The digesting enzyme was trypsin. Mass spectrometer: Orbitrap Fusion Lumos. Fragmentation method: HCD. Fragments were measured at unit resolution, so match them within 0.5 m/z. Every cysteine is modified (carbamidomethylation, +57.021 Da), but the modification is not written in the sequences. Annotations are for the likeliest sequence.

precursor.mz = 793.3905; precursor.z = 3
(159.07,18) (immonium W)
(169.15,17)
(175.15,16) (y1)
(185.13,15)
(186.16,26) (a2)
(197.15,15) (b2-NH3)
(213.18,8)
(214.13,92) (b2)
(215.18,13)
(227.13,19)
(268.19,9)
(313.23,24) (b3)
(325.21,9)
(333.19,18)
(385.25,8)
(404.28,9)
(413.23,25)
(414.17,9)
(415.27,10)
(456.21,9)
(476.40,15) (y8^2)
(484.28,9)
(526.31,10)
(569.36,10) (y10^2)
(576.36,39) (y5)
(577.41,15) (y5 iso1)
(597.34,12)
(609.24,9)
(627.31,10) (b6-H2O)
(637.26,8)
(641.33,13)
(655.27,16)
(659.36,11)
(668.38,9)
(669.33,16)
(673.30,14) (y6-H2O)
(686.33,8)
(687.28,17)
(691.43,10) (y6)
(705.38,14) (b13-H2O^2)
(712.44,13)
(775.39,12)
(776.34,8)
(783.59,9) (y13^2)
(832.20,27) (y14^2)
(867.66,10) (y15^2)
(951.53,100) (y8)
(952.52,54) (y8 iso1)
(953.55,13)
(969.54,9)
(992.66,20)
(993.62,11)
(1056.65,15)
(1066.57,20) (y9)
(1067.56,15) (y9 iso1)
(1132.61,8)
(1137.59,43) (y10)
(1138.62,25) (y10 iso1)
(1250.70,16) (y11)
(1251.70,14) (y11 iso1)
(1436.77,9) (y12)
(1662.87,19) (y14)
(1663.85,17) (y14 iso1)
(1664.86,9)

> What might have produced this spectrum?
VNVFGQAPEWIADPYDGKTDR
Match confidence: near certain, 99%

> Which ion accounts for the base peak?
The peak at m/z 951.53 belongs to y8, i.e. the last 8 residues (PYDGKTDR), charge 1+.

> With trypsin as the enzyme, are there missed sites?
1, on the C-terminal side of K18.

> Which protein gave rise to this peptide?
Uncharacterized protein (Tb07.5F10.850, Q57UM2), residues 159 to 179.